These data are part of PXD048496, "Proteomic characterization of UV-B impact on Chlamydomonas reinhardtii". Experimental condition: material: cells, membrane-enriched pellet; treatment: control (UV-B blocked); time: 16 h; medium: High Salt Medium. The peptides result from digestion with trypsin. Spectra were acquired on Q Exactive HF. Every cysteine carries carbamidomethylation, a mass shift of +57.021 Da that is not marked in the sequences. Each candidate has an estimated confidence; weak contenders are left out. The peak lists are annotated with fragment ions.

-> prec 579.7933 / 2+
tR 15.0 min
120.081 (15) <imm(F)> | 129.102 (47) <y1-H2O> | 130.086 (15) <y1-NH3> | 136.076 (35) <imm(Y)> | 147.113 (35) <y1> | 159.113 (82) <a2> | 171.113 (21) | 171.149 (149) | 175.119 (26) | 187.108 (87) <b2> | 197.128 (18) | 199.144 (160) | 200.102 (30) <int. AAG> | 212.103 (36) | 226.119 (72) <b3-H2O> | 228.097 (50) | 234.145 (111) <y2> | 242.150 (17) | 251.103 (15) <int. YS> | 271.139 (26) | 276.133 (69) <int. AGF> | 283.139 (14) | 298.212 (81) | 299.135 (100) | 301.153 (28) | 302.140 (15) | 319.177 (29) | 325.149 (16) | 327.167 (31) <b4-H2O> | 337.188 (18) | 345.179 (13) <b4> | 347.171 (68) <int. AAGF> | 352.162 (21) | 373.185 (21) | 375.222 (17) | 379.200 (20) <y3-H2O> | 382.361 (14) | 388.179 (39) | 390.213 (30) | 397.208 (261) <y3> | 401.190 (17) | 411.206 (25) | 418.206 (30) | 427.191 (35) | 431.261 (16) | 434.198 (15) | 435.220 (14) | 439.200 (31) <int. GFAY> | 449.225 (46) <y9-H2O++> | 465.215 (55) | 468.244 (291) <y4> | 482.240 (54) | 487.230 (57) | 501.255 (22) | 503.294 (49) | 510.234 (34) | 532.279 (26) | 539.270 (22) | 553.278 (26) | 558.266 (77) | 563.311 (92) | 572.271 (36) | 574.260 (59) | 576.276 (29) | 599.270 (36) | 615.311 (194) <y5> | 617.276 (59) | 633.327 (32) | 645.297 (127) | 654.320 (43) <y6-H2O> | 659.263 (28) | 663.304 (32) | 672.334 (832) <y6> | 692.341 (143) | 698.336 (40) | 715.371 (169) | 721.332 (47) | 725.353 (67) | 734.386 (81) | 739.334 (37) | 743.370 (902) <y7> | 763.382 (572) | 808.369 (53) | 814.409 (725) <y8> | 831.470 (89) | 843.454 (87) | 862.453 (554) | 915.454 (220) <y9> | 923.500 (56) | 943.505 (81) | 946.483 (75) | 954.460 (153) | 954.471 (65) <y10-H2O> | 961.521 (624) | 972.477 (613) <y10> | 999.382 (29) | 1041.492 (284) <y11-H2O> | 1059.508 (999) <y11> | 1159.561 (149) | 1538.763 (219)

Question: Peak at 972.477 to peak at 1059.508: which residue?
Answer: The gap equals 87.031 and corresponds to serine (S), which has a residue mass of 87.032.

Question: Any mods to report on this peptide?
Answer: No, none.

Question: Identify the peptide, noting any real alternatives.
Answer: VSGTAAGFAYSK (confidence 99%)